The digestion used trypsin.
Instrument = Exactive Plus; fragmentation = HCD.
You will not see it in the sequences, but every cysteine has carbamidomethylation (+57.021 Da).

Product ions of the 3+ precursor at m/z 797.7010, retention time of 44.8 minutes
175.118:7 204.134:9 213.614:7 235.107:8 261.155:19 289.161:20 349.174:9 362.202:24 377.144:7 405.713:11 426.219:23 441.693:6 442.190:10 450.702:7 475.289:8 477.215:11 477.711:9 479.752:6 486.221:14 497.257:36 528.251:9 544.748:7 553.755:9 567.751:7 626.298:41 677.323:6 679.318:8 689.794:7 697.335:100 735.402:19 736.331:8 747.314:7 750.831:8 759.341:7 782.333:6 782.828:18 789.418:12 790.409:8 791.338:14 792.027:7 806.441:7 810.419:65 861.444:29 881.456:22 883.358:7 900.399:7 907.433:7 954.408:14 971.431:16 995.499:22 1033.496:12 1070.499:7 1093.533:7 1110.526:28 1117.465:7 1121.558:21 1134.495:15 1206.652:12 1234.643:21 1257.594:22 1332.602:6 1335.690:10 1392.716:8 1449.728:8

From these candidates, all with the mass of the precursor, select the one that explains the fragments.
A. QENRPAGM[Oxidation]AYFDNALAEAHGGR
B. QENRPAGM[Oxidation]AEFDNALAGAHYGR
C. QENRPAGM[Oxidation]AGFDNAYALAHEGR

The peptide is QENRPAGM[Oxidation]AYFDNALAEAHGGR (A). Totals of matched b and y ions: 22 for A, 6 for B and 6 for C.

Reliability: very high
Ions assigned: 175.118 y1, 213.614 y4²⁺, 235.107 int AY, 289.161 y3, 349.174 y7²⁺, 377.144 int FDN, 405.713 y8²⁺, 426.219 y4, 441.693 b8-H2O²⁺, 442.190 b8-NH3²⁺, 450.702 b8²⁺, 477.215 b9-H2O²⁺, 477.711 b9-NH3²⁺, 486.221 b9²⁺, 497.257 y5, 528.251 b4, 567.751 b10²⁺, 626.298 y6, 679.318 b6-NH3, 689.794 b12-H2O²⁺, 697.335 y7, 736.331 b7-NH3, 747.314 b13-NH3²⁺, 782.333 b14-H2O²⁺, 782.828 b14-NH3²⁺, 791.338 b14²⁺, 792.027 precursor-NH3³⁺, 810.419 y8, 881.456 y9, 900.399 b8, 907.433 b9-CH4SO, 954.408 b9-NH3, 971.431 b9, 995.499 y10, 1070.499 b10-CH4SO, 1110.526 y11, 1117.465 b10-NH3, 1134.495 b10, 1257.594 y12
Looks chimeric with: VYREEIAPYLTGGK (2+), giving 204.134 y2, 261.155 y3, 362.202 y4, 475.289 y5, 677.323 b5, 735.402 y7, 790.409 b6, 806.441 y8, 861.444 b7, 1121.558 b9, 1234.643 b10, 1335.690 b11, 1392.716 b12, 1449.728 b13